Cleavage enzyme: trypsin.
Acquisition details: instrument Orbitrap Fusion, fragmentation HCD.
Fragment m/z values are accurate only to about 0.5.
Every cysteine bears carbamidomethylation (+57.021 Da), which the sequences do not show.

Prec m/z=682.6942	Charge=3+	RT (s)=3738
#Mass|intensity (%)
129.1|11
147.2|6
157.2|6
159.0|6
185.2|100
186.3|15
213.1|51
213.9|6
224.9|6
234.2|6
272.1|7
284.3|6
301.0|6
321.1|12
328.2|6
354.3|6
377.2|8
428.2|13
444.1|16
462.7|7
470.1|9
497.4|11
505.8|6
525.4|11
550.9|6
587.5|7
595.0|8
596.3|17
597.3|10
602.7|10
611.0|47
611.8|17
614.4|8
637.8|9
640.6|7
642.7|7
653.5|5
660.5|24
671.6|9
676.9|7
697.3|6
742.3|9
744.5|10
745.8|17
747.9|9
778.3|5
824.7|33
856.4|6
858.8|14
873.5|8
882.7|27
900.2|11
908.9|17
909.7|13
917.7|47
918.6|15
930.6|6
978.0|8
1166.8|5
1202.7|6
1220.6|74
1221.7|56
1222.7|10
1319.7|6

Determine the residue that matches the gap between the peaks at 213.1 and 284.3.
The residue mass of alanine (A) is 71.0, which matches the gap of 71.2.

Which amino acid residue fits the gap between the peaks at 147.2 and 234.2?
Observed 87.0, residue mass 87.0, matched to serine (S).

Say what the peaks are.
- 185.2: a2
- 1220.6: y10
- 1221.7: y10 13C
- 213.1: b2
- 611.0: y10^2+
- 917.7: y17^2+
- 824.7: y15^2+
- 660.5: y11^2+
- 745.8: y13^2+
- 596.3: b7-18
- 908.9: y17-17^2+ or y17-18^2+
- 428.2: a5
- 321.1: y3
- 497.4: y13^3+
- 129.1: y1-18
- 744.5: y6
- 614.4: b7
- 676.9: parent-18^3+
- 284.3: b3
- 147.2: y1
- 1319.7: y11
- 234.2: y2

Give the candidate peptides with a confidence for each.
VLADGTGLVPNHQFYLSSK
Certainty: 0.99

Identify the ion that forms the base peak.
The ion a2 gives the peak at m/z 185.2; it corresponds to the first 2 residues (VL), charge 1+, minus CO.